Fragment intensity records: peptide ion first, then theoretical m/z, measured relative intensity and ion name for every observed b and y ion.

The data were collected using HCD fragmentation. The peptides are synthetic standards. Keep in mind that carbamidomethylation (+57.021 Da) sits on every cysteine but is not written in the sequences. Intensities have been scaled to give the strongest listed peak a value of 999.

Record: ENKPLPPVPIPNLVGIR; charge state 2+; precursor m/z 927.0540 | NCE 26
175.12 100 y1
244.09 60 b2
345.22 60 y3
372.19 90 b3
444.29 20 y4
469.24 80 b4
582.32 519 b5
636.40 959 y12^2
679.38 40 b6
741.46 100 y14^2
768.47 140 y7
805.51 160 y15^2
862.53 90 y16^2
875.50 100 b8
978.61 310 y9
1077.68 20 y10
1085.64 40 b10
1174.73 150 y11
1271.78 999 y12
1384.87 40 y13
1481.92 370 y14
1678.99 10 b16

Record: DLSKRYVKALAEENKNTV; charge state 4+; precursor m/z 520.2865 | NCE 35
118.09 999 y1
219.13 384 y2
229.12 577 b2
392.24 115 b10^3
458.93 115 b12^3
461.27 307 y4
495.79 461 b8^2
501.94 154 b13^3
531.31 768 b9^2
575.31 461 y5
587.85 730 b10^2
600.35 230 b5
617.34 230 y16^3
620.67 192 b16^3
623.37 730 b11^2
654.35 307 b17^3
687.89 346 b12^2
704.36 269 y6
752.41 307 b13^2
809.43 384 b14^2
817.95 192 y14^2
862.48 269 b7
873.48 269 b15^2
990.57 154 b8

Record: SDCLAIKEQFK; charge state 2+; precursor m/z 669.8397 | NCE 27
147.11 170 y1
203.07 80 b2
294.18 170 y2
363.10 549 b3
422.24 90 y3
432.25 20 y7^2
476.18 160 b4
488.79 50 y8^2
547.22 390 b5
551.28 240 y4
568.81 999 y9^2
596.79 20 b10^2
626.32 150 y10^2
660.30 170 b6
679.38 589 y5
792.46 539 y6
863.50 859 y7
917.44 90 b8
976.58 270 y8
1045.50 130 b9
1136.61 100 y9
1192.57 80 b10

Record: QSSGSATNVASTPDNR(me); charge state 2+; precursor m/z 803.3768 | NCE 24
189.13 20 y1
216.10 80 b2
303.13 20 b3
303.18 240 y2
360.15 20 b4
418.20 20 y3
447.18 20 b5
515.26 779 y4
518.22 50 b6
616.30 310 y5
619.27 20 b7
695.83 130 y14^2
703.34 559 y6
733.31 60 b8
739.35 30 y15^2
774.37 999 y7
832.38 180 b9
873.44 240 y8
903.42 140 b10
987.49 290 y9
990.45 80 b11
1088.53 340 y10
1091.50 110 b12
1159.57 170 y11
1246.60 40 y12
1303.58 150 b14
1390.66 60 y14

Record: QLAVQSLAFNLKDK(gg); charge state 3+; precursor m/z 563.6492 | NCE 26
242.15 200 b2
261.16 150 y1
309.18 30 y4^2
313.19 100 b3
366.21 100 y5^2
376.18 190 y2
412.26 110 b4
439.74 420 y6^2
475.26 270 y7^2
504.28 480 y3
531.80 90 y8^2
540.31 90 b5
575.32 280 y9^2
617.36 539 y4
627.35 440 b6
639.35 440 y10^2
688.88 150 y11^2
714.90 50 b13^2
724.40 270 y12^2
731.40 999 y5
740.43 170 b7
780.94 30 y13^2
811.47 280 b8
878.47 869 y6
949.51 679 y7
958.54 30 b9
1062.59 60 y8
1072.58 30 b10
1149.63 80 y9

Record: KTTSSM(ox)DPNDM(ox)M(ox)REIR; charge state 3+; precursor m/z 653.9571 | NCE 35
175.12 141 y1
230.15 141 b2
287.18 28 y4^2
288.20 422 y2
331.20 28 b3
417.25 28 y3
418.23 14 b4
434.21 113 y6^2
505.26 14 b5
597.27 999 y9^2
654.79 56 y10^2
728.30 28 y11^2
767.32 267 b7
771.82 56 y12^2
772.31 42 b13^2
815.34 70 y13^2
865.86 211 y14^2
867.42 28 y6
916.38 169 y15^2
1093.45 28 b10

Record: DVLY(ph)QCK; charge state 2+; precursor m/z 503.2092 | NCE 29
147.11 80 y1
215.10 300 b2
307.14 100 y2
328.19 40 b3
396.16 410 y5^2
435.20 80 y3
445.70 30 y6^2
678.23 539 y4
791.32 999 y5

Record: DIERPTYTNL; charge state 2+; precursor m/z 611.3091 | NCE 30
132.10 339 y1
229.12 856 b2
246.14 553 y2
347.19 161 y3
356.68 36 b6^2
358.16 36 b3
438.22 89 b7^2
488.74 196 b8^2
510.26 54 y4
514.26 535 b4
545.76 54 b9^2
708.36 89 y6
712.36 500 b6
864.46 107 y7
875.43 856 b7
976.47 999 b8
993.50 357 y8
1090.52 518 b9

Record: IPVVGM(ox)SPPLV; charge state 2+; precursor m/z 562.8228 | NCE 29
211.14 270 b2
310.21 380 b3
409.28 100 b4
716.36 579 y7
797.42 50 b8
815.43 999 y8
894.48 30 b9
1011.55 10 y10

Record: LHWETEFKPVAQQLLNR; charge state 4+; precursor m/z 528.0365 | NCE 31
175.12 160 y1
201.63 20 y3^2
251.15 490 b2
258.17 20 y4^2
289.16 270 y2
386.23 20 y6^2
398.68 20 b6^2
402.25 999 y3
437.23 160 b3
515.33 739 y4
566.27 120 b4
584.79 30 b9^2
620.33 60 y15^3
634.33 250 b10^2
643.39 350 y5
667.32 80 b5
669.85 260 b11^2
733.88 140 b12^2
796.36 110 b6
797.90 60 b13^2
943.43 200 b7

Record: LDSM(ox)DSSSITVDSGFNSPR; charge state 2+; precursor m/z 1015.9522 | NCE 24
229.12 20 b2
272.17 100 y2
316.15 10 b3
359.20 120 y3
463.19 40 b4
473.25 90 y4
578.21 70 b5
620.32 40 y5
665.24 60 b6
677.34 120 y6
752.28 60 b7
764.37 210 y7
839.31 50 b8
858.38 10 y16^2
879.40 629 y8
901.90 130 y17^2
952.39 120 b9
978.46 310 y9
1053.44 40 b10
1079.51 999 y10
1152.51 60 b11
1192.60 250 y11
1267.54 30 b12
1279.63 270 y12
1354.57 20 b13
1366.66 210 y13
1453.69 150 y14
1558.66 20 b15
1568.72 110 y15
1672.70 20 b16
1759.73 10 b17

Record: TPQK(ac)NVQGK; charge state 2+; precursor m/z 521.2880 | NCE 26
147.11 40 y1
199.11 100 b2
204.13 220 y2
327.17 20 b3
332.19 100 y3
422.24 270 y7^2
431.26 40 y4
470.76 999 y8^2
497.27 70 b4
545.30 140 y5
611.31 40 b5
710.38 90 b6
715.41 160 y6
838.44 100 b7
843.47 190 y7
895.46 10 b8
940.52 30 y8

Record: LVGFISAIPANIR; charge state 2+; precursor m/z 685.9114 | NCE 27
175.12 20 y1
213.16 210 b2
270.18 180 b3
417.25 250 b4
530.33 80 b5
570.34 749 y5
617.37 10 b6
683.42 260 y6
688.40 80 b7
754.46 230 y7
801.49 40 b8
841.49 999 y8
954.57 460 y9
1101.64 40 y10
1158.66 290 y11

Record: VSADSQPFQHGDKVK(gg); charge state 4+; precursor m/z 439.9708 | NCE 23
131.08 40 y1^2
187.11 60 b2
261.16 30 y1
360.22 10 y2
373.17 80 b4
390.54 140 y9^3
399.22 20 y6^2
460.20 40 b5
463.25 10 y7^2
536.78 60 y8^2
553.27 20 y14^3
585.31 999 y9^2
660.37 40 y5
692.85 60 y11^2
750.37 90 y12^2
797.43 40 y6